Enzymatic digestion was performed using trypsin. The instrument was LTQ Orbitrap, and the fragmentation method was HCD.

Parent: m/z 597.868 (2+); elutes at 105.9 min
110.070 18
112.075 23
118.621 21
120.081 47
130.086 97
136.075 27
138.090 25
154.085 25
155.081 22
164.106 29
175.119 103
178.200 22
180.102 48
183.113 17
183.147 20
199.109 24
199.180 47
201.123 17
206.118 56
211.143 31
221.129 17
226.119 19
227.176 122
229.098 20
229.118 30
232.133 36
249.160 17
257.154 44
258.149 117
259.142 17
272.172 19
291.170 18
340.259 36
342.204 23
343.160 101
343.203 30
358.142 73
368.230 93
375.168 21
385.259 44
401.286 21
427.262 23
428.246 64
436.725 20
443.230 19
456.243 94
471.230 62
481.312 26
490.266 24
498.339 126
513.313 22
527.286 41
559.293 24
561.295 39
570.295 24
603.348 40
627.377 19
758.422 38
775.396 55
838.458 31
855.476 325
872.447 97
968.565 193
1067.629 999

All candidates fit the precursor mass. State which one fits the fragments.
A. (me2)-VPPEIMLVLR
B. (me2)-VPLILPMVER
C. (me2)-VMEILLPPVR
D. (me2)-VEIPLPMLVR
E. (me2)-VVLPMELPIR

Answer: E

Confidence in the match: 90%
Assigned peaks: 175.119 y1 | 199.180 a2 | 211.143 int. LP | 227.176 b2 | 340.259 b3 | 358.142 int. PME | 368.230 y3-NH3 | 385.259 y3 | 428.246 y7++ | 471.230 int. LPME | 481.312 y4-NH3 | 498.339 y4 | 627.377 y5 | 758.422 y6 | 838.458 y7-NH3 | 855.476 y7 | 968.565 y8 | 1067.629 y9